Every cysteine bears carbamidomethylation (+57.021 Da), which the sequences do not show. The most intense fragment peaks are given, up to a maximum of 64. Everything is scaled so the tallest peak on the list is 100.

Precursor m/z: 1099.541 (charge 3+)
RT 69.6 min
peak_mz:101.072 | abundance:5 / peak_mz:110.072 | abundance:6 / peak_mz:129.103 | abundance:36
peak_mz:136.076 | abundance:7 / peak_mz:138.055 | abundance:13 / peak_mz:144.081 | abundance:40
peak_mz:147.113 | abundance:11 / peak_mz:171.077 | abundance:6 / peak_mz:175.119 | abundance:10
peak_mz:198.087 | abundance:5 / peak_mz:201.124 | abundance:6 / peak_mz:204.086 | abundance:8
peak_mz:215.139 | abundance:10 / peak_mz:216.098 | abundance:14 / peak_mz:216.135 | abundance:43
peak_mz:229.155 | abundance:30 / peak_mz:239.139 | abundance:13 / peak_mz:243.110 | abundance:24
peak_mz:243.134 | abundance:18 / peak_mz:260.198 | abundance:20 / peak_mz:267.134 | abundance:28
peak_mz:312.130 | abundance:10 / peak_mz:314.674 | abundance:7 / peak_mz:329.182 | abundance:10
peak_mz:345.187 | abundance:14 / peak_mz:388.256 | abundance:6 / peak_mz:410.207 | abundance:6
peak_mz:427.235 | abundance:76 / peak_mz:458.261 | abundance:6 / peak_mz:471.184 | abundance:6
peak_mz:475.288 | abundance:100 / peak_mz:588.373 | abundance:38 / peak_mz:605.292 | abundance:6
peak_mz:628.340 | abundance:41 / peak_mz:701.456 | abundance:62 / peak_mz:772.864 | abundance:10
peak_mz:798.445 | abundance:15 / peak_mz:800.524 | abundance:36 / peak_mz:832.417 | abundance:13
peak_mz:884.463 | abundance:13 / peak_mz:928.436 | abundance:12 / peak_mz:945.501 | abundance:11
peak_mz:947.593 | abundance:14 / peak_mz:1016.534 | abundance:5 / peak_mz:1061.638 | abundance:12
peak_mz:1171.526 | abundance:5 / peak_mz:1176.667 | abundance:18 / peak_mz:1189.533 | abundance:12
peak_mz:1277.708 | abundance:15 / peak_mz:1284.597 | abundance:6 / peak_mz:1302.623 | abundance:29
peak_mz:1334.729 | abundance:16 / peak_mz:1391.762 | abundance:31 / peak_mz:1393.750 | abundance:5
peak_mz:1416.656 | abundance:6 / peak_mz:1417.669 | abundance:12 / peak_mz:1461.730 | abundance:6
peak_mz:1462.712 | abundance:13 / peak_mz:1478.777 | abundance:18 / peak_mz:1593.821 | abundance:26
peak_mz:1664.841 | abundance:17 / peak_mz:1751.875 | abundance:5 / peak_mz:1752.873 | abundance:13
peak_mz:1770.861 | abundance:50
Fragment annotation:
147.113	y1+
260.198	y2+
388.256	y3+
475.288	y4+
588.373	y5+
701.456	y6+
800.524	y7+
947.593	y8+
1061.638	y9+
1176.667	y10+
1277.708	y11+
1334.729	y12+
1391.762	y13+
1478.777	y14+
1593.821	y15+
1664.841	y16+
1751.875	y17+
243.134	b2+
458.261	b4+
928.436	b9+
1189.533	b12+
1302.623	b13+
1416.656	b14+
772.864	b15++
129.103	y1-H2O+
1171.526	b12-H2O+
1284.597	b13-H2O+
215.139	a2+
198.087	internal-QS-H2O
201.124	internal-SI
216.098	internal-QS
216.135	internal-SK
243.110	internal-NQ
329.182	internal-ISQ
471.184	internal-PSNGD
101.072	immonium Q
1417.669	b14+ M+1
1752.873	y17+ M+1
Putative IDs:
  LESKPSNGDSSSINQSADSGGTDNFVLISQLK isolated at M+1, very likely, 90%
PTMs: none; Intensity explained: 62%; Bonds covered: 23 of 31; Source protein: Protein FAM76B (FAM76B, Q5HYJ3); Protein positions: 222-253; Organism: Homo sapiens

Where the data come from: The sample was taken from Homo sapiens. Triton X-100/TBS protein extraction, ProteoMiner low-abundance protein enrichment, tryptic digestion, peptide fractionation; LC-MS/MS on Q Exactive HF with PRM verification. Digested with trypsin. Fragmentation | HCD.